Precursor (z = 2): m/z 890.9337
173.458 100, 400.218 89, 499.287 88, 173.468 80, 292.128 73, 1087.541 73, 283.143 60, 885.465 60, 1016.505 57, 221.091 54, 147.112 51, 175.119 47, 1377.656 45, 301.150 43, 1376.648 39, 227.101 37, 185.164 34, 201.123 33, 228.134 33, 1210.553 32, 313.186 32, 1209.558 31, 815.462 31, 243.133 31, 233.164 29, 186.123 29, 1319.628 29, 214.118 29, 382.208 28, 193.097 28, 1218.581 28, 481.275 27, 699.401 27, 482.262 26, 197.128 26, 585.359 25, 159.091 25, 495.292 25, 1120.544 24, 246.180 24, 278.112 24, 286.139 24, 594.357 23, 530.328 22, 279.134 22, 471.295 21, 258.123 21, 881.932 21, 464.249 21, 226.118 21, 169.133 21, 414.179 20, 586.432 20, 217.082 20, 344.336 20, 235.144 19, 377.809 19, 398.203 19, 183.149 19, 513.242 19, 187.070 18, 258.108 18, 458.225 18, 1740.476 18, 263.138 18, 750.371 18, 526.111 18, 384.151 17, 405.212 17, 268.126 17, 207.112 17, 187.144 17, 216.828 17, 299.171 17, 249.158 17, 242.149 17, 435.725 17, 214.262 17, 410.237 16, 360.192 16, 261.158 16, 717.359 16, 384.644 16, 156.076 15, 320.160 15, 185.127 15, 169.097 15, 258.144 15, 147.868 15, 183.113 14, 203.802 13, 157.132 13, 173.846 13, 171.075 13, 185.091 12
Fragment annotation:
mz,ion
147.112,y(1)
246.180,y(2)
585.359,y(5)
699.401,y(7)
885.465,y(9)
1016.505,y(10)
1087.541,y(11)
1218.581,y(12)
1319.628,y(13)
1376.648,y(14)
221.091,b(2)
292.128,b(3)
405.212,b(4)
193.097,a(2)
881.932,p-H2O++
242.149,int GAL
299.171,int GALG
1377.656,y(14) isotope
Peptide: YGALGTMAMGEGGPELVK (high)
PTMs: none
Precursor error: -0.4 ppm
Order not shown by the fragments: Y1-G2, G10-E11, P14-L16

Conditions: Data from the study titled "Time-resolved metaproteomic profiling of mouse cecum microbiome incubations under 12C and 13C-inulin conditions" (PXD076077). Digested with trypsin. Precursors were fragmented using HCD; instrument: Orbitrap Fusion.